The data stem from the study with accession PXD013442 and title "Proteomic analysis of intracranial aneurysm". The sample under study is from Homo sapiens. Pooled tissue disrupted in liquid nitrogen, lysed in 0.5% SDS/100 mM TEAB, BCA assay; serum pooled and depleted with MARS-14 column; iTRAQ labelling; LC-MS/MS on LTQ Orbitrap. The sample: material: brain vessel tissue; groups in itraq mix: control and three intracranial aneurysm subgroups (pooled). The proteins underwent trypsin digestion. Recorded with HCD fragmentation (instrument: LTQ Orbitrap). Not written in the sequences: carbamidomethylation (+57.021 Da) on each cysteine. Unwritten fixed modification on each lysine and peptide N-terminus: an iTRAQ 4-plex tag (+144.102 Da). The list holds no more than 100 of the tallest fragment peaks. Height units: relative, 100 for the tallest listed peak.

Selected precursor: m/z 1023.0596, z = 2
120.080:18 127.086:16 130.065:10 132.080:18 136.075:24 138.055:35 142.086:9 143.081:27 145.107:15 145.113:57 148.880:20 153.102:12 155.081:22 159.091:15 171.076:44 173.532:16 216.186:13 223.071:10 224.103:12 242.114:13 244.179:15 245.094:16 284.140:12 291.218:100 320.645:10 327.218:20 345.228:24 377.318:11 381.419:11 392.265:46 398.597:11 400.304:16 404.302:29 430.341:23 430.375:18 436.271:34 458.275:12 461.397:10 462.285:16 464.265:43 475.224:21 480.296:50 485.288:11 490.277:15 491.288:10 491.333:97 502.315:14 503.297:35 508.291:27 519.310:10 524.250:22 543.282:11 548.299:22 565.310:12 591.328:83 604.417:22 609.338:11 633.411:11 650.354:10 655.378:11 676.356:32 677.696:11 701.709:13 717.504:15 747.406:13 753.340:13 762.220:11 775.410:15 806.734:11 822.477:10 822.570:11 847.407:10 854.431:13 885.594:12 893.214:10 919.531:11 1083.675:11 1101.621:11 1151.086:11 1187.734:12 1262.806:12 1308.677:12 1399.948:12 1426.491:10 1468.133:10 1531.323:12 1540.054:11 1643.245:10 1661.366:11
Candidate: VTYTPM(ox)APGSYLISIK
Chance of being right: 99%
Formula: C89[13C]6H153N19[15N]2O26S | Theoretical neutral mass: 2044.1158 Da | Error: -5.5 ppm | Share of listed intensity explained: 33% | Cleavages seen: 9 of 15 | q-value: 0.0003 | Neutral mass: 2044.105 Da | Stretches of unproven order: P5-Y11
Fragment ions: 291.22 is y1, 491.33 is y3, 591.33 is b4-18, 480.30 is a3, 404.30 is y2, 508.29 is b3, 136.08 is imm(Y), 345.23 is b2, 604.42 is y4, 327.22 is b2-18, 717.50 is y5, 490.28 is b3-18, 244.18 is b1, 216.19 is a1, 242.11 is internal PGS, 224.10 is internal PGS-18, 609.34 is b4